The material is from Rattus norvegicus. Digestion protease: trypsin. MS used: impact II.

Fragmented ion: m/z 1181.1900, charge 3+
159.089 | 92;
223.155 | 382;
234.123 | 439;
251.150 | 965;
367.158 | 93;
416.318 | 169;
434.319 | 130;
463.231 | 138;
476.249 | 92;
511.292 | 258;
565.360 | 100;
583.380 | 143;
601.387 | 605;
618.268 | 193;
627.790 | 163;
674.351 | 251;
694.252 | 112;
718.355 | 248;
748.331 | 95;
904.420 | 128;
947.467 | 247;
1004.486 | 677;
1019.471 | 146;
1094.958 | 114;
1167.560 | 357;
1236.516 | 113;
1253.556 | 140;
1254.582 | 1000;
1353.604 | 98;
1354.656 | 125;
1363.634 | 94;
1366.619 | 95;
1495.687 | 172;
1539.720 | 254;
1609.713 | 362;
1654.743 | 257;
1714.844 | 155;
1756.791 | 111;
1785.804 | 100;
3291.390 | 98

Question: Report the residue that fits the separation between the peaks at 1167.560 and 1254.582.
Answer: Subtraction gives 87.022, which matches the residue mass of serine (S) (87.032).

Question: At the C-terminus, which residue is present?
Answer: K (lysine).

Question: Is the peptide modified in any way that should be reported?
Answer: No, none.

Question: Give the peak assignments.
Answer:
y4	511.292
y5	674.351
y7	947.467
y8	1004.486
y9	1167.560
y10	1254.582
y10++	627.790
y13	1539.720
y14	1654.743
y15	1785.804
y28	3291.390
b2	251.150
b4	463.231
b7	718.355
b8	904.420
b9	1019.471
b11	1253.556
b12	1366.619
b13	1495.687
b13++	748.331
b14	1609.713
b15	1756.791
b19++	1094.958
b11-H2O++	618.268
a2	223.155
int PDPG	367.158
W immonium	159.089

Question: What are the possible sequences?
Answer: LHPDPGTWDSFLENFMDGEVSYGSWYQHVK
Est. probability: 0.99

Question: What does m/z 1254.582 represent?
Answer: The ion y10 gives the peak at m/z 1254.582; it corresponds to the last 10 residues (SYGSWYQHVK), charge 1+.

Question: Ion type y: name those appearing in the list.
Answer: y4, y5, y7, y8, y9, y10, y13, y14, y15 and y28.